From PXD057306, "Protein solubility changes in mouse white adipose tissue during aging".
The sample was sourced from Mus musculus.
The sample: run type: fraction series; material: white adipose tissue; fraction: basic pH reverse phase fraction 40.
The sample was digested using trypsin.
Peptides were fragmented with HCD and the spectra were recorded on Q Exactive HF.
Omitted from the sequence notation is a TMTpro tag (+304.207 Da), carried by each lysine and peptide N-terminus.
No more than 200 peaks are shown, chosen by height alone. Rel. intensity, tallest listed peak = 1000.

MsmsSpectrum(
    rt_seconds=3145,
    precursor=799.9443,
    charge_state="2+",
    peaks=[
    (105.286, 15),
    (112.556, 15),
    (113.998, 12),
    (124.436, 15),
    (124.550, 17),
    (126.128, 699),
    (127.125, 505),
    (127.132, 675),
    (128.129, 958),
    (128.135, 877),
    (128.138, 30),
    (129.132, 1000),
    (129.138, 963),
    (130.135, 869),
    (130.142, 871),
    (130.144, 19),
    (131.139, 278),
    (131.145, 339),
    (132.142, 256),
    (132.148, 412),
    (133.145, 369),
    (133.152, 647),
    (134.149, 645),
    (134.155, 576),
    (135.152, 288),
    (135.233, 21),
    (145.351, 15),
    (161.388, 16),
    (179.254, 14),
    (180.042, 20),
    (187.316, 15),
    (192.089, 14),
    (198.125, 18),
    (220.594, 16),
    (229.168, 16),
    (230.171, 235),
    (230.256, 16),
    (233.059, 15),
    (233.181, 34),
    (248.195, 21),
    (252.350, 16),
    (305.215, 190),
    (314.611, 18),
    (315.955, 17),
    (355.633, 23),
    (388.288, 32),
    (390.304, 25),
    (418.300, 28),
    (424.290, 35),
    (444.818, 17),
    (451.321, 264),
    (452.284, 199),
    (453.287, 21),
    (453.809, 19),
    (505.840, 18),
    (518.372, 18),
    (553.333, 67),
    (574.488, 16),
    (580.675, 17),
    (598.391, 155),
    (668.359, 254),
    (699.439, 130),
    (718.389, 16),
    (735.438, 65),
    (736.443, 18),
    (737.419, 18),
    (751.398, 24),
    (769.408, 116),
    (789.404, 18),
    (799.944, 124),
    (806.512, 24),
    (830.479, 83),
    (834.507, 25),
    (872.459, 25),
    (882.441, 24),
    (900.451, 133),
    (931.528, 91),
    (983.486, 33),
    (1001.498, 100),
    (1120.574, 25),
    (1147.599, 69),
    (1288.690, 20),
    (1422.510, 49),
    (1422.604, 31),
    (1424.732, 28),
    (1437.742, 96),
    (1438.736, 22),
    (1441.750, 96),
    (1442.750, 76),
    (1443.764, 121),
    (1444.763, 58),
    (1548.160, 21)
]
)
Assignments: 129.132 [reporter], 129.138 [reporter], 128.129 [reporter], 128.135 [reporter], 130.142 [reporter], 130.135 [reporter], 126.128 [reporter], 127.132 [reporter], 133.152 [reporter], 134.149 [reporter], 134.155 [reporter], 127.125 [reporter], 132.148 [reporter], 133.145 [reporter], 131.145 [reporter], 135.152 [reporter], 131.139 [reporter], 451.321 [y1], 132.142 [reporter], 668.359 [b3], 452.284 [b1], 305.215 [intact tag], 598.391 [y2], 900.451 [b5], 699.439 [y3], 799.944 [precursor^2], 769.408 [b4], 1001.498 [b6], 931.528 [y5], 830.479 [y4], 1147.599 [y7], 553.333 [b2], 424.290 [a1], 983.486 [b6-H2O], 128.138 [reporter], 872.459 [a5], 751.398 [b4-H2O], 882.441 [b5-H2O], 453.287 [b1 M+1], 130.144 [reporter]
Sequences that fit:
1) FTDTMTFK - 99%
Mods: only the fixed ones | Formula: C61[13C]14H117N11[15N]4O20S | Error: +4.3 ppm | Share of listed intensity explained: 89% | Bond coverage: 7 of 7 | Taxon: Mus musculus | Order taken from the database: none